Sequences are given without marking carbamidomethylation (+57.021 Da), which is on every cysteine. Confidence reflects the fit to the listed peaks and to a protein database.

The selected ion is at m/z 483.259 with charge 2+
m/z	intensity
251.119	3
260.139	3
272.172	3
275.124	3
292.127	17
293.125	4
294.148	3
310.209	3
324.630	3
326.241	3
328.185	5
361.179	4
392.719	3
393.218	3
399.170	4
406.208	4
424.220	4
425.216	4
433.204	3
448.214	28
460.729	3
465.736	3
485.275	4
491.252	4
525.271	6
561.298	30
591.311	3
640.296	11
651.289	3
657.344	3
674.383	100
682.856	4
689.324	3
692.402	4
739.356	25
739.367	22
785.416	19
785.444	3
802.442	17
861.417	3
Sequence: YQLISGER (prob. 0.99)
Mods: none | Formula: C42H68N12O14 | Matched intensity: 59% | Bond coverage: 5 of 7 | Neutral mass: 964.503 Da | Order taken from the database: G6-R8
Peak identities: 361.179 [y3], 448.214 [y4], 561.298 [y5], 674.383 [y6], 802.442 [y7], 292.127 [b2], 657.344 [y6-NH3], 785.416 [y7-NH3], 392.719 [y7-H2O²⁺]

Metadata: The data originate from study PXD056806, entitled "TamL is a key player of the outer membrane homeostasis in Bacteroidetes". Sample from Flavobacterium johnsoniae. Recorded for this sample: medium: CYE medium. The protein sample was treated with trypsin for digestion. Acquired on timsTOF Pro.